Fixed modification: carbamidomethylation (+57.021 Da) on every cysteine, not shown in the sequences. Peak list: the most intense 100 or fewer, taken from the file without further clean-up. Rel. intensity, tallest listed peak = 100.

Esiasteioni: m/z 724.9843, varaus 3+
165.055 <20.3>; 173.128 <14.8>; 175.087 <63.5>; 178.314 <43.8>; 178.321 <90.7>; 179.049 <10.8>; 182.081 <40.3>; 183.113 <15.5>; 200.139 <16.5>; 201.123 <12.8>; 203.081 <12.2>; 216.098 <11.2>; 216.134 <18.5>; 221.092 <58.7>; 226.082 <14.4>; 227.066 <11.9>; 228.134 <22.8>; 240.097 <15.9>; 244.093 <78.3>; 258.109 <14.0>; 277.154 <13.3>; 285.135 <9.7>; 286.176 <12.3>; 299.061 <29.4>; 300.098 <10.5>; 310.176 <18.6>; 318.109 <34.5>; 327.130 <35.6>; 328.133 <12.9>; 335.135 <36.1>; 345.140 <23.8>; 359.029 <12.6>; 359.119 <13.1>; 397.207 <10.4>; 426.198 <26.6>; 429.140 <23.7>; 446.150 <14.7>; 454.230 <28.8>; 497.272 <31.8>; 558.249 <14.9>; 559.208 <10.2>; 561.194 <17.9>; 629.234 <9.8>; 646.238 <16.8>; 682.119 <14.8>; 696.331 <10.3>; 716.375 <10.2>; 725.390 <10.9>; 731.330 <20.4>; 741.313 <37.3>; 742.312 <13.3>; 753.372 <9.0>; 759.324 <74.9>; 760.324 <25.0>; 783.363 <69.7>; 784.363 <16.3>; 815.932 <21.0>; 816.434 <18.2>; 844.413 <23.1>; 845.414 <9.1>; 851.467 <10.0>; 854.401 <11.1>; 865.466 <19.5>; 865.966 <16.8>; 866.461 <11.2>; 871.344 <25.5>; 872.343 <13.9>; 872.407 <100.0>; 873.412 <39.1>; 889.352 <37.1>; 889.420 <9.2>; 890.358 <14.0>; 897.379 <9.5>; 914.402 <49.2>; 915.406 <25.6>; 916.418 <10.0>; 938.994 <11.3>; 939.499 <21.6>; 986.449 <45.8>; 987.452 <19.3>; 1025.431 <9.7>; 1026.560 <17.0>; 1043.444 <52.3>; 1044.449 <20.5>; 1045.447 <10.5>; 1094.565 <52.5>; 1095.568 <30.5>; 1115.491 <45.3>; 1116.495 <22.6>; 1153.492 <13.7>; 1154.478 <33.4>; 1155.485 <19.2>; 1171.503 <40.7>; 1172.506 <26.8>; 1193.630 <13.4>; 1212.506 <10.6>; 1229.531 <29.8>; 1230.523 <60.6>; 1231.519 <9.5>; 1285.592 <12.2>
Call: DQTVSDNELQEMSNQGSKY 99%
Molecular formula: C87H137N25O38S; Calculated monoisotopic mass: 2171.9277 Da; Mass error: +1.5 ppm; Share of listed intensity explained: 34%; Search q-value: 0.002; Organism: Homo sapiens; Measured neutral mass: 2171.931 Da; Termini: one end was not made by the enzyme; Residues the ladder does not order: D1-Q2, V4-E8, N14-Q15
Labelled peaks:
- y1 +Y, 182.081
- y2 +K, 310.176
- y3 +S, 397.207
- y4 +G, 454.230
- y6 +NQ, 696.331
- y7 +S, 783.363
- y8 +M, 914.402
- y9 +E, 1043.444
- y10 +Q, 1171.503
- b2 +DQ, 244.093
- b3 +T, 345.140
- b8, 889.352
- y8-NH3, 897.379
- y9-H2O, 1025.431
- y10-H2O, 1153.492
- y10-NH3, 1154.478
- b2-H2O, 226.082
- b2-NH3, 227.066
- b3-H2O, 327.130
- b4-H2O, 426.198
- b6-NH3, 629.234
- b8-H2O, 871.344
- a2, 216.098
- internal DNE, 359.119
- internal SDNE, 446.150
- b3-H2O iso1, 328.133
- y7 iso1, 784.363
- b8-H2O iso1, 872.343
- b8 iso1, 890.358
- y8 iso1, 915.406
- y9 iso1, 1044.449
- y9 iso2, 1045.447
- y10-NH3 iso1, 1155.485
- y10 iso1, 1172.506

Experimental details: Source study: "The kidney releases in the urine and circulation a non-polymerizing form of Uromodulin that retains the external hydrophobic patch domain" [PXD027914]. Origin (species): Homo sapiens. Protease: chymotrypsin. The data were collected using HCD fragmentation.